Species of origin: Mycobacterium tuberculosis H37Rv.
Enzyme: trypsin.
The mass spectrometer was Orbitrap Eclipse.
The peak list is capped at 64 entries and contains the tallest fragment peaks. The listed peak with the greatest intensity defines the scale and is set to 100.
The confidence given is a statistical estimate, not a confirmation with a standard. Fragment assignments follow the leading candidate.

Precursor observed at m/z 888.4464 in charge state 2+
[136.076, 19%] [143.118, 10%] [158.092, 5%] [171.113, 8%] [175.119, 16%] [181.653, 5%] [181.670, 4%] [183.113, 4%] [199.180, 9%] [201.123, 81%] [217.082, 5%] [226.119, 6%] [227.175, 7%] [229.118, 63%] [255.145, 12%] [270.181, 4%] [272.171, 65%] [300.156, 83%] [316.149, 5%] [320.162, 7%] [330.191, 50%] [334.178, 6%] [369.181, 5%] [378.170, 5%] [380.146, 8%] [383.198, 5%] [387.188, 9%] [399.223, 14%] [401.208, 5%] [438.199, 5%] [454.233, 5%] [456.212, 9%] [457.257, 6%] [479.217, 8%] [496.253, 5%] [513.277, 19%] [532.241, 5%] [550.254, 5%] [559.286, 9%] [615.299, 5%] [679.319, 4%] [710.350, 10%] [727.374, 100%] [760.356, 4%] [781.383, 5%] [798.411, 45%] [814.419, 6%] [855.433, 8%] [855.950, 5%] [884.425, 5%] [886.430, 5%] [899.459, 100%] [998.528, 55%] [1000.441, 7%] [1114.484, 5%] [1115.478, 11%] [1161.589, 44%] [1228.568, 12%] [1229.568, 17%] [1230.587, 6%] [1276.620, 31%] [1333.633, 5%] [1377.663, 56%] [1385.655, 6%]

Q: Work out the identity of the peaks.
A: y(1) (175.119); y(2) (272.171); y(5) (559.286); y(7) (727.374); y(8) (798.411); y(9) (899.459); y(10) (998.528); y(11) (1161.589); y(12) (1276.620); y(13) (1377.663); b(2) (229.118); b(3) (300.156); b(4) (399.223); b(6) (615.299); y(1)-NH3 (158.092); y(2)-NH3 (255.145); y(7)-NH3 (710.350); y(8)-NH3 (781.383); b(7)-H2O (760.356); a(2) (201.123); internal AV-CO (143.118); internal AV (171.113); internal TD (217.082); internal PAG (226.119); internal VTD (316.149); internal TDY (380.146); internal AVTD (387.188); internal PAGTE (456.212); internal VTDY (479.217); imm Y (136.076)

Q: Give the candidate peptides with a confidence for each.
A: {"DIAVTDYVTAPAGTEPR": 0.99}